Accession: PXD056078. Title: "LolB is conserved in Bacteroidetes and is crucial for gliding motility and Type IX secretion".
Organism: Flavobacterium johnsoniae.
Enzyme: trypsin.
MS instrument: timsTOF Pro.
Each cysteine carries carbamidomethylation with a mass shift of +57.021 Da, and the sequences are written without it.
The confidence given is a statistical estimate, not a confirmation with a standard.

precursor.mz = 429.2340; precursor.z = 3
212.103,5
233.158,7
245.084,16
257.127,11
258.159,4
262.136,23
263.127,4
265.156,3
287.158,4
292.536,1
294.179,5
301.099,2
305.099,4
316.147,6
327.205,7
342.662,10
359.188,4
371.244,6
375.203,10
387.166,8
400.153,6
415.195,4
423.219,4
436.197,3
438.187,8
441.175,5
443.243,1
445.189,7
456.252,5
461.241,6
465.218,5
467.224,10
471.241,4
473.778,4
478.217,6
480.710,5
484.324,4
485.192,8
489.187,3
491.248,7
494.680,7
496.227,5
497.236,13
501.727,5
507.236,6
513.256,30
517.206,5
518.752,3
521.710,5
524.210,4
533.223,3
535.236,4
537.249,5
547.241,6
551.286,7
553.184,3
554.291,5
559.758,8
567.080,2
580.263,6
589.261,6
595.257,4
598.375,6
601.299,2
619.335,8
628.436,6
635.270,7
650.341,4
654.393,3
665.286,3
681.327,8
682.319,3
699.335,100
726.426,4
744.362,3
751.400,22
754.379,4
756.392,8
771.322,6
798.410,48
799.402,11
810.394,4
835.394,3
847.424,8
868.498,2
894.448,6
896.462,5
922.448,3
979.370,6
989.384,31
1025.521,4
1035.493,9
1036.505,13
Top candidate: LFNIVWHNSR
ID confidence: confident, 99%
Other contenders: none
Mods: none | Elemental formula: C60H88N18O14 | Calculated monoisotopic mass: 1284.6727 Da | Error: +5.8 ppm | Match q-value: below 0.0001 | From protein: Polysaccharide biosynthesis protein (Fjoh_0345, A5FN40) | Position in protein: 240-249 | Organism: Flavobacterium johnsoniae | Observed mass: 1284.680 Da | Order not fixed by the main ion series: L1-F2, H7-R10
Explained peaks: 257.127 is y4(2+); 327.205 is internal NIV; 375.203 is b3; 423.219 is internal VWH; 438.187 is internal WHN; 456.252 is y7(2+); 496.227 is y4-NH3; 513.256 is y4; 681.327 is y5-H2O; 682.319 is y5-NH3; 699.335 is y5; 798.410 is y6; 894.448 is y7-NH3; 1025.521 is y8